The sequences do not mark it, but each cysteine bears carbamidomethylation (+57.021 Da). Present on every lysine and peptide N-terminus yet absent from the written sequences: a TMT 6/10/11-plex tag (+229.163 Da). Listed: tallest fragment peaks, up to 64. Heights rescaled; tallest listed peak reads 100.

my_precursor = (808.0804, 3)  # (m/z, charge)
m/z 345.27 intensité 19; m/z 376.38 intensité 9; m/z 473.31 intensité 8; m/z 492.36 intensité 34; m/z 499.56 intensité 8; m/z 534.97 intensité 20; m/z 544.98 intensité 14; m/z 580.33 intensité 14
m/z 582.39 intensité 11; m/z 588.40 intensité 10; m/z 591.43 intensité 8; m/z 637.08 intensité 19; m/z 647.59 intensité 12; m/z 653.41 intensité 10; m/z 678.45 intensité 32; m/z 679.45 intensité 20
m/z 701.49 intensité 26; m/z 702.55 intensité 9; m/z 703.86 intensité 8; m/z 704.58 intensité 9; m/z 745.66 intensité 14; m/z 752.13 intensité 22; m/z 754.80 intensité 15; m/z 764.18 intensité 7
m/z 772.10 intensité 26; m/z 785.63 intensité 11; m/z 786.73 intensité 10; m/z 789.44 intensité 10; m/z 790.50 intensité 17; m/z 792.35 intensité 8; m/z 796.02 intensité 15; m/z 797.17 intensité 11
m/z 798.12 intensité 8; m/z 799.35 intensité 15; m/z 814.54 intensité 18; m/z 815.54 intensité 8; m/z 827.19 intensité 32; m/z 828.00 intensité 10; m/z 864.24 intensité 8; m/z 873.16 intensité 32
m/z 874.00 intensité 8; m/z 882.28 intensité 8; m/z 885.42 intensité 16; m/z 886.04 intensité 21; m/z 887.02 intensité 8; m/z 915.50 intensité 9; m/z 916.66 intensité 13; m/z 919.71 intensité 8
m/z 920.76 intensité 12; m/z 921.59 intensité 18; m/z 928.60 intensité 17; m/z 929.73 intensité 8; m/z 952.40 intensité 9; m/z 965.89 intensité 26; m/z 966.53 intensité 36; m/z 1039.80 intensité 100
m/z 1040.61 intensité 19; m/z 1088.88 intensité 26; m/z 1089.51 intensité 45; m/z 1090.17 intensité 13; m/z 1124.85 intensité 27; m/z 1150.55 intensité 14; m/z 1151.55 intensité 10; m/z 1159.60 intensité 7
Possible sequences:
#1 ETQILNCALDDIEWFVAR 99%
Modifications: only the fixed ones
Matched intensity: 46%
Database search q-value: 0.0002
From protein: Epidermal growth factor receptor kinase substrate 8-like protein 2 (EPS8L2, Q9H6S3)
Location: 255-272
Taxon: Homo sapiens
Fragment matches: 345.27 y3 | 492.36 y4 | 588.40 b3 | 637.08 b9 2+ | 678.45 y5 | 701.49 b4 | 702.55 b4 iso1 | 752.13 b11 2+ | 789.44 y6-H2O | 790.50 y6-NH3 | 814.54 b5 | 815.54 b5 iso1 | 864.24 b13-H2O 2+ | 873.16 b13 2+ | 928.60 b6 | 929.73 b6 iso1 | 1039.80 b15 2+ | 1089.51 b16 2+ | 1124.85 b17 2+ | 1150.55 y9 | 1151.55 y9 iso1 | 1159.60 b8

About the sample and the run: The sample was obtained from Homo sapiens. Protease: trypsin. Fragment spectra were generated by CID and measured on Orbitrap Fusion Lumos. Low-resolution MS/MS; allow 0.5 m/z on fragment masses.